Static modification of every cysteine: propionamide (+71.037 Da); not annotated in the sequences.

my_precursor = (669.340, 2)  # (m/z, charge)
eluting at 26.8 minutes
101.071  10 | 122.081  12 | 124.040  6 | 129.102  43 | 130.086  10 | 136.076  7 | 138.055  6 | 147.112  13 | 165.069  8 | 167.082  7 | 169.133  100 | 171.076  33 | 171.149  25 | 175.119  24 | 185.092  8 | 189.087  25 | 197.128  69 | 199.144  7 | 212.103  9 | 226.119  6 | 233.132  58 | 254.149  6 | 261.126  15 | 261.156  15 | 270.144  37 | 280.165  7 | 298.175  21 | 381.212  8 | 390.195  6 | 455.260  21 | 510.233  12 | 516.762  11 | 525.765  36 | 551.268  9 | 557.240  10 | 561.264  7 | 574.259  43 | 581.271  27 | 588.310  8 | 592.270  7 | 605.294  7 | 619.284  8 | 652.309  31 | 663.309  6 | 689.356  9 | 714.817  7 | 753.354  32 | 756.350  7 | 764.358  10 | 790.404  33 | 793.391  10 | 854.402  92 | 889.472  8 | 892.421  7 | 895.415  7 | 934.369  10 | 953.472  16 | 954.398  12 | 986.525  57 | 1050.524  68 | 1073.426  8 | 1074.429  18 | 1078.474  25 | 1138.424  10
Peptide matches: {"STVPVTTAASM(ox)TR": 0.99}
PTMs: oxidation on M11
Molecular formula: C54H96N16O21S
Calculated monoisotopic mass: 1336.6657 Da
Bond coverage: 9 of 12
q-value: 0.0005
Protein: UDP-glucose 6-dehydrogenase (PANT1444_LOCUS1727, A0A7S0DZY5)
Residues the ladder does not order: S1-T2, S10-T12
Explained peaks: y1+ +R 175.119 | y4+ +SM(ox)T 510.233 | y5+ +A 581.271 | y6+ +A 652.309 | y7+ +T 753.354 | y8+ +T 854.402 | y9+ +V 953.472 | y10+ +P 1050.524 | y10++ 525.765 | b2+ +ST 189.087 | y6-CH4SO+ 588.310 | y7-CH4SO+ 689.356 | y8-CH4SO+ 790.404 | y9-CH4SO+ 889.472 | y10-CH4SO+ 986.525 | y10-H2O++ 516.762 | b2-H2O+ 171.076 | b3-H2O+ 270.144 | internal-TVP-H2O 280.165 | internal-TVP 298.175

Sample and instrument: The sample: method: Q Exactive HF. The protease used was trypsin. Fragmented by HCD.